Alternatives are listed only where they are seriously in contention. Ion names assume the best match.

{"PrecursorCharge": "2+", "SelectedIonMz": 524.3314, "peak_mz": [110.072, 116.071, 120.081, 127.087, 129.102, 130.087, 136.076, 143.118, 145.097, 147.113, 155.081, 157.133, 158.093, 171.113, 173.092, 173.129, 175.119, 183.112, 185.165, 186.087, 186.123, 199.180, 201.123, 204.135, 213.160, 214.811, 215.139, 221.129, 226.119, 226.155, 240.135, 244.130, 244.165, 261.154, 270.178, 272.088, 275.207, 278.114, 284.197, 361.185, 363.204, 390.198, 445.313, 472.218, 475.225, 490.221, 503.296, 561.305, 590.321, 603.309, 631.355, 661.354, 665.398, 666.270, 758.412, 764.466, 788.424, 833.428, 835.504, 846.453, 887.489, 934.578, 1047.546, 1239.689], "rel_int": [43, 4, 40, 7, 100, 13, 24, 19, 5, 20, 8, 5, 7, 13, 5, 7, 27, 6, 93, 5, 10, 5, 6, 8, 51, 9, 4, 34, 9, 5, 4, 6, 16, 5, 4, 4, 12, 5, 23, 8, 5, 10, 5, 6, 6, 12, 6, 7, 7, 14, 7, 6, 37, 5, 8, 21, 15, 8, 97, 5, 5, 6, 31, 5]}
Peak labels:
y1 +K: 147.113
y2 +K: 275.207
y4 +GI: 445.313
y6 +GY: 665.398
y7 +V: 764.466
y8 +A: 835.504
y9 +V: 934.578
b2 +LV: 213.160
b3 +A: 284.197
y1-H2O: 129.102
y1-NH3: 130.087
a2: 185.165
GYG internal: 278.114
imm(Y): 136.076
Candidate: LVAVGYGIKK [almost certain]
Molecular formula: C50H86N12O12 | Mass error: -0.5 ppm | Explained intensity: 50% | Backbone bonds with an ion: 7 of 9 | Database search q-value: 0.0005

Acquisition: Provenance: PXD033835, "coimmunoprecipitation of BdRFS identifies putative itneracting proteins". Species sampled: Brachypodium distachyon. Sample conditions: material: leaf; health: healthy; extract: co-immunoprecipitation eluate, in-gel trypsin digest. Enzyme used for proteolysis: trypsin. Note that the instrument was Q Exactive HF. Charge deconvolution was applied to those fragments whose charge was readable.